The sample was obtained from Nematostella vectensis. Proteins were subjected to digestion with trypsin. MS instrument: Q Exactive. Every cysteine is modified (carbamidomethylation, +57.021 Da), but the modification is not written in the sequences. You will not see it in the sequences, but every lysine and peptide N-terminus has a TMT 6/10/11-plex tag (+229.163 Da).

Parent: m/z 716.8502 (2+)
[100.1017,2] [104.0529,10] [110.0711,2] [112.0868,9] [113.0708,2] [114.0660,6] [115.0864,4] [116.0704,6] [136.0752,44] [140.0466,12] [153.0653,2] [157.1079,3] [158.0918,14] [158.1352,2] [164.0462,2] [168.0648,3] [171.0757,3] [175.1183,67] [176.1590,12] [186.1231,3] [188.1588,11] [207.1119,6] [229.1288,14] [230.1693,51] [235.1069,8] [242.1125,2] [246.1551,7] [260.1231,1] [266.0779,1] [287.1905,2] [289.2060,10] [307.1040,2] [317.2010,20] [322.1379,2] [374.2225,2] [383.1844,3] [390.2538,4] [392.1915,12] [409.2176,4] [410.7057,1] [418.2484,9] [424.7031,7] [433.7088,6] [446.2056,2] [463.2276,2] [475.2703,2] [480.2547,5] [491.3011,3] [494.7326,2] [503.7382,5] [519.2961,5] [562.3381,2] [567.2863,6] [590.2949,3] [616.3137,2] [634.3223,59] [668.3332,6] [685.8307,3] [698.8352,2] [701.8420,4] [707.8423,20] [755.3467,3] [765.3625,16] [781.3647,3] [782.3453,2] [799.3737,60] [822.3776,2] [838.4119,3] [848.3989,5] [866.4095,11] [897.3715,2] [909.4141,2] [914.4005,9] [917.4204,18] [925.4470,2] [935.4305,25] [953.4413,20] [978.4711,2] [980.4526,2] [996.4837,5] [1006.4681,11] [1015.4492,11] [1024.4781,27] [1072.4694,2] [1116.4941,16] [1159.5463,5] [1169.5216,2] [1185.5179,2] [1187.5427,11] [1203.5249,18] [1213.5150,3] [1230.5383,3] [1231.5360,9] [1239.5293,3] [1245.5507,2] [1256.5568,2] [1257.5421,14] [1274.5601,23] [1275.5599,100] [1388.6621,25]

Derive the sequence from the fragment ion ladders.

The precursor sits at m/z 716.8502 with charge 2+, so the neutral mass is 1431.686 Da.

y fragments, read from the C-terminus, starting with one water and one proton (19.018):
y1 175.1183: +156.1005 = R
y2 246.1551: +71.0368 = A
y3 409.2176: +163.0625 = Y
y4 480.2547: +71.0371 = A
y5 567.2863: +87.0316 = S
y6 668.3332: +101.0469 = T
y7 799.3737: +131.0405 = M
y8 914.4005: +115.0268 = D
y9 1015.4492: +101.0487 = T
y10 1116.4941: +101.0449 = T
Interval from the last y ion to the full peptide (MH+): 316.20 = S with the terminal +229.16

Take a proton (1.007) as the start and read the b series from the N-terminus:
b1 317.2010: +316.1937 = S with the terminal +229.16
b2 418.2484: +101.0474 = T
b3 519.2961: +101.0477 = T
b4 634.3223: +115.0262 = D
b5 765.3625: +131.0402 = M
b6 866.4095: +101.0470 = T
b7 953.4413: +87.0318 = S
b8 1024.4781: +71.0368 = A
b9 1187.5427: +163.0646 = Y
Beyond the last b ion, up to the whole peptide (MH+, less water): 227.14 = possibly A + R, or L/I + N, or Q + V

This spectrum was matched to STTDMTSAYAR, which has a computed mass of 1431.687 Da.

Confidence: confident, 99%
Peaks accounted for: 175.1183: y(1), 799.3737: y(7), 634.3223: b(4), 230.1693: cleaved tag, 136.0752: Imm-Y, 1024.4781: b(8), 935.4305: b(7)-H2O, 953.4413: b(7), 707.8423: precursor-H2O²⁺, 317.2010: b(1), 765.3625: b(5), 1116.4941: y(10), 229.1288: y(2)-NH3, 158.0918: y(1)-NH3, 392.1915: y(3)-NH3, 866.4095: b(6), 1015.4492: y(9), 1187.5427: b(9), 1006.4681: b(8)-H2O, 289.2060: a(1), 104.0529: Imm-M, 914.4005: y(8), 112.0868: Imm-R-NH3, 418.2484: b(2), 235.1069: AY internal, 246.1551: y(2), 207.1119: AY-CO internal, 567.2863: y(5), 668.3332: y(6), 996.4837: a(8), 480.2547: y(4), 519.2961: b(3), 1159.5463: a(9), 848.3989: b(6)-H2O, 390.2538: a(2), 409.2176: y(3), 157.1079: y(1)-H2O, 491.3011: a(3), 781.3647: y(7)-H2O, 838.4119: a(6), 925.4470: a(7), 242.1125: TSA-H2O internal, 897.3715: y(8)-NH3, 322.1379: SAY internal, 463.2276: y(4)-NH3, 1169.5216: b(9)-H2O, 616.3137: b(4)-H2O, 782.3453: y(7)-NH3, 260.1231: TSA internal